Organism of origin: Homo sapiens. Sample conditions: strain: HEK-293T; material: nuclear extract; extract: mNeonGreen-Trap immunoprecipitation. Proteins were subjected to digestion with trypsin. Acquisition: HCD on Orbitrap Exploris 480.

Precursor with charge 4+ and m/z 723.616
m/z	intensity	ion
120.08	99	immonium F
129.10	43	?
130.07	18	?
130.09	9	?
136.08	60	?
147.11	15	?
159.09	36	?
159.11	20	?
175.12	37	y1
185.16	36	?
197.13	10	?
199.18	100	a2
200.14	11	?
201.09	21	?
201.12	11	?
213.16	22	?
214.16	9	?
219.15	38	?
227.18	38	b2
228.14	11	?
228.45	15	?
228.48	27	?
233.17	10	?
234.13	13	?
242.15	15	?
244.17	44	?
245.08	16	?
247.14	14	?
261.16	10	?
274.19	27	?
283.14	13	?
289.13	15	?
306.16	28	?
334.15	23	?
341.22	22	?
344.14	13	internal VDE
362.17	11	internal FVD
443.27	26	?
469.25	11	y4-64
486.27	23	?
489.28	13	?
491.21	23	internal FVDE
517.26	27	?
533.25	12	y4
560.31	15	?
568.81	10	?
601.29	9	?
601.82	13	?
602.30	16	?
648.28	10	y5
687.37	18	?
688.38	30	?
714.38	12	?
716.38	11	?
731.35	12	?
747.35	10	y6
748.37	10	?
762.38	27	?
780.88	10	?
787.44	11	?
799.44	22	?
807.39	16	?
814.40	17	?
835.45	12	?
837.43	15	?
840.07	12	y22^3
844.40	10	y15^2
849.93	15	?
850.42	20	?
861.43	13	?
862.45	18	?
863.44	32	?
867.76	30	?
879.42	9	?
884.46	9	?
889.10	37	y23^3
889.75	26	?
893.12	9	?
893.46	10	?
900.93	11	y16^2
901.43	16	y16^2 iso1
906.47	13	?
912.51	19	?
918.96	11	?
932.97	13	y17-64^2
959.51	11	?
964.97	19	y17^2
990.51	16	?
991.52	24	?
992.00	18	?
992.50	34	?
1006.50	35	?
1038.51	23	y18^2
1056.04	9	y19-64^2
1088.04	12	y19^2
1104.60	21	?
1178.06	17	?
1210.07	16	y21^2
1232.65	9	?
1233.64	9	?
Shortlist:
* IIFVDEVFKIERPGEGSPMVDNPM[Oxidation]R | fair
* IIFVDEVFKIERPGEGSPM[Oxidation]VDNPMR | speculative
Protein's organism: Homo sapiens
Observed mass: 2890.435 Da